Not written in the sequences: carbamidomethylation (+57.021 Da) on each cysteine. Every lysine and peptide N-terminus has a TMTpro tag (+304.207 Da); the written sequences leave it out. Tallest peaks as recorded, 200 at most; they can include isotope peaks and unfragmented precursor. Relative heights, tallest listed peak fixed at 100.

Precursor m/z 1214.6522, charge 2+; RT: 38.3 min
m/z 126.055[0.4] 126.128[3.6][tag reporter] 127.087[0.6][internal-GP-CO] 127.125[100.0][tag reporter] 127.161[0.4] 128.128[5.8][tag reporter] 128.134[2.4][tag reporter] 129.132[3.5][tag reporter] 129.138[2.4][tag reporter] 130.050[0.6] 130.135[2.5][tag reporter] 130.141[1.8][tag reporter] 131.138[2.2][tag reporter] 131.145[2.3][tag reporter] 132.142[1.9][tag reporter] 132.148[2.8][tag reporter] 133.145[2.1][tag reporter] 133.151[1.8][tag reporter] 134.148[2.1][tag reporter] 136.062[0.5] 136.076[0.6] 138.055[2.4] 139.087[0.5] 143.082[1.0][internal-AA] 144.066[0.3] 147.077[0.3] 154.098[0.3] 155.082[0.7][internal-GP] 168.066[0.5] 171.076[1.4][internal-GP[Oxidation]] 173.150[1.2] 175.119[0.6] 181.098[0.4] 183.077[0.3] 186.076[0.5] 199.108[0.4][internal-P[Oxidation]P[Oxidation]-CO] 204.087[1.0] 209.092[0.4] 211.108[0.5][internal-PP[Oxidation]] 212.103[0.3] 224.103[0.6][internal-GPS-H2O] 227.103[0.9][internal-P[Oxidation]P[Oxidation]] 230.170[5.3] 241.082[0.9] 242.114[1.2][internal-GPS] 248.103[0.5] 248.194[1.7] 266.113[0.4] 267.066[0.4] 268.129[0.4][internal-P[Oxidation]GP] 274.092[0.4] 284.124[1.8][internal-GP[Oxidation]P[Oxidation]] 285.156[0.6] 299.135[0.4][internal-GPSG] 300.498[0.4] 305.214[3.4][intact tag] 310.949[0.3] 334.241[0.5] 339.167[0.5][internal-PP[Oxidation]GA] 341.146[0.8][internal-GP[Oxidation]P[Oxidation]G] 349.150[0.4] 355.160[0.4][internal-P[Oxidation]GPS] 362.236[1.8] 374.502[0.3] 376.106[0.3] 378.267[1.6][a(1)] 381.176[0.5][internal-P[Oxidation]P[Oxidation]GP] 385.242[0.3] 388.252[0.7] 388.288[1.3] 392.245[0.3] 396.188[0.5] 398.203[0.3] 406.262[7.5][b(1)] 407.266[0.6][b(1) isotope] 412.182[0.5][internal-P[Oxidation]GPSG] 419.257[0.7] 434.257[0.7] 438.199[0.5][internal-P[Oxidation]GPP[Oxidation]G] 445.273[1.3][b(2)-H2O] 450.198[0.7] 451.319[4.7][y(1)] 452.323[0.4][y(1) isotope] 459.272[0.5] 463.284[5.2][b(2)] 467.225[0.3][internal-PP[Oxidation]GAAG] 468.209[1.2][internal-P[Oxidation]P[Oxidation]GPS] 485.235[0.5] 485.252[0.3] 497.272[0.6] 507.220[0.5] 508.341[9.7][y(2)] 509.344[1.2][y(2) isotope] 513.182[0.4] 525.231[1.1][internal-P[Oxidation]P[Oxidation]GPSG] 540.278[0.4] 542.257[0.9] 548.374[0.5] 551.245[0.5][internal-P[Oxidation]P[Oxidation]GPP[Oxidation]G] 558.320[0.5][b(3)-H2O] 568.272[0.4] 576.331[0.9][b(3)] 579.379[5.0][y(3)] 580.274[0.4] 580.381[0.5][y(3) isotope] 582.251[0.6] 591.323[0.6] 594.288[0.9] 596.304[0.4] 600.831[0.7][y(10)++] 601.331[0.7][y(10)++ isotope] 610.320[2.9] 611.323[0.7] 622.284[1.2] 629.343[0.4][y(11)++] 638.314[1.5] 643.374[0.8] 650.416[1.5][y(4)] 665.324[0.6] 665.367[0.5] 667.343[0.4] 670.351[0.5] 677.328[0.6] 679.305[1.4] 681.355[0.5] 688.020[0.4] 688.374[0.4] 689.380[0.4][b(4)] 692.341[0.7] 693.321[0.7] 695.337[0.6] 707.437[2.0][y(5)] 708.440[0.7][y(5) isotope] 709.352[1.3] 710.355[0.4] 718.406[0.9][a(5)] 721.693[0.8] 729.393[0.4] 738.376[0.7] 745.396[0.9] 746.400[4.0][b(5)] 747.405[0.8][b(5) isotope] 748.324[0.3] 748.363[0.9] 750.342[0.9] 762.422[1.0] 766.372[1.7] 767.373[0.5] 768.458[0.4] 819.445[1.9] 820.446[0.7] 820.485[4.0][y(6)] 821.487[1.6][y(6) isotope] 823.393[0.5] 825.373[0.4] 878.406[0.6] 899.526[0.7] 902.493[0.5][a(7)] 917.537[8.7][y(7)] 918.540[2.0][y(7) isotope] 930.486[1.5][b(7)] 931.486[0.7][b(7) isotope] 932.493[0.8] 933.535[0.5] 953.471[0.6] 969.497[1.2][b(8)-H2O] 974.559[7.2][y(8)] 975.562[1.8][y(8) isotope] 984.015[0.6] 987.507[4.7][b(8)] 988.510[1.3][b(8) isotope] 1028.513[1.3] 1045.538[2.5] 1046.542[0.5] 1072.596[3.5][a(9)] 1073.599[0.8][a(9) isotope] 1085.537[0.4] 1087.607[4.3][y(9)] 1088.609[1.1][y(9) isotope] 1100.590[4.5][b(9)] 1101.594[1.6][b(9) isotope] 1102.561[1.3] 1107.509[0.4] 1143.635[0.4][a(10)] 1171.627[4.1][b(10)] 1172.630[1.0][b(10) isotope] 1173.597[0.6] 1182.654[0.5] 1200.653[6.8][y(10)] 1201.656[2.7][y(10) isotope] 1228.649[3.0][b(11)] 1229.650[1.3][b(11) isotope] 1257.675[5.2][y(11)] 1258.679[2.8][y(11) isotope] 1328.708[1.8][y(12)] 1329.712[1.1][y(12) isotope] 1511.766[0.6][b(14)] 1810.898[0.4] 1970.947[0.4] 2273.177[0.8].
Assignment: TGP[Oxidation]P[Oxidation]GPSGIAGP[Oxidation]P[Oxidation]GPP[Oxidation]GAAGK
Chance of being right: 75%
Not ruled out: none in contention
Measured neutral mass: 2427.290 Da

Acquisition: Origin (species): Mus musculus. Proteins were proteolysed with trypsin. Note that the data were acquired on Q Exactive HF with HCD fragmentation.